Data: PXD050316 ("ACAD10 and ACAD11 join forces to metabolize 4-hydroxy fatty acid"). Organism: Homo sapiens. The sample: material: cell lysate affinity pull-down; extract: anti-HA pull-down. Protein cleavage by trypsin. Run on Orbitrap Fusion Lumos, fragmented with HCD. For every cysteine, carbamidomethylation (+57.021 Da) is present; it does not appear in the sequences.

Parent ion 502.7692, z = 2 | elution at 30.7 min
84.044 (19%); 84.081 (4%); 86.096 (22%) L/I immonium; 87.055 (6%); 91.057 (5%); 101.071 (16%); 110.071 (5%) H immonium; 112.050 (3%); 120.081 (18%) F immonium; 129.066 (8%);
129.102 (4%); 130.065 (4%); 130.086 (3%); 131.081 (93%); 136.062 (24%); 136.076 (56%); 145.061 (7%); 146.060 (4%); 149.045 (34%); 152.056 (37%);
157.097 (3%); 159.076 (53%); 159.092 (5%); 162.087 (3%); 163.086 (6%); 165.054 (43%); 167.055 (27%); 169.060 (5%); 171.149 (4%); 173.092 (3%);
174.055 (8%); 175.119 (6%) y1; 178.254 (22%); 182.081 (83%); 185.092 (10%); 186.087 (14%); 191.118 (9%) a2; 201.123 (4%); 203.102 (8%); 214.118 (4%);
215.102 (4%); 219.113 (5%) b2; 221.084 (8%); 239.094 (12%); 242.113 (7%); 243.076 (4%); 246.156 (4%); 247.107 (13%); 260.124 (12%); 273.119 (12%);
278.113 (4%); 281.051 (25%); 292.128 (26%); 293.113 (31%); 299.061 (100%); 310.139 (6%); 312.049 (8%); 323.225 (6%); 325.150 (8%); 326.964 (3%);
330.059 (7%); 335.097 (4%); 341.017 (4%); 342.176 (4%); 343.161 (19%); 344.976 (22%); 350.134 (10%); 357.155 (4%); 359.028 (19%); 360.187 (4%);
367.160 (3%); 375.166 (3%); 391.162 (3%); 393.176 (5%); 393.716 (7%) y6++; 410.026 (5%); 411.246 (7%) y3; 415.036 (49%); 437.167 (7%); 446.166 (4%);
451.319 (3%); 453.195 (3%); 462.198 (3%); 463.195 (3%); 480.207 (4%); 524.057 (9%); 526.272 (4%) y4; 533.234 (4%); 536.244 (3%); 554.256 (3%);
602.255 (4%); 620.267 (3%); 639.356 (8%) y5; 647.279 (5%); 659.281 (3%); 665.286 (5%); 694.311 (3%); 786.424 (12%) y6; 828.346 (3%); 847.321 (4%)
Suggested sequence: AFFLDHVR (prob. 0.55)
Observed mass: 1003.524 Da